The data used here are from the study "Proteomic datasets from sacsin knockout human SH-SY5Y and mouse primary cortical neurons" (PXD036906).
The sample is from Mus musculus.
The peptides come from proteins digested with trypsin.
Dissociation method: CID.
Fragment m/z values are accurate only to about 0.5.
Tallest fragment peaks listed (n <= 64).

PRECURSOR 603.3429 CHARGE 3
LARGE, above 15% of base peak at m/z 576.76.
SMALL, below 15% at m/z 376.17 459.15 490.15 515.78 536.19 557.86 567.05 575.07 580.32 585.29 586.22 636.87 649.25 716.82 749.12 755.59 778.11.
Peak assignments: 376.17: y1 | 515.78: b7^2+ | 536.19: y2 | 580.32: b8^2+ | 585.29: b3 | 636.87: b9^2+ | 649.25: y3
ID: (+229.16)-LNQGQFIELC(+57.02)K(+229.16) [90%]
Precursor mass error: +0.0 ppm
Explained intensity: 18%
Backbone bonds with an ion: 5 of 10
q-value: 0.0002
Source protein: TBC1 domain family member 9 (Tbc1d9, Q3UYK3)
Organism: Mus musculus
Neutral mass: 1807.007 Da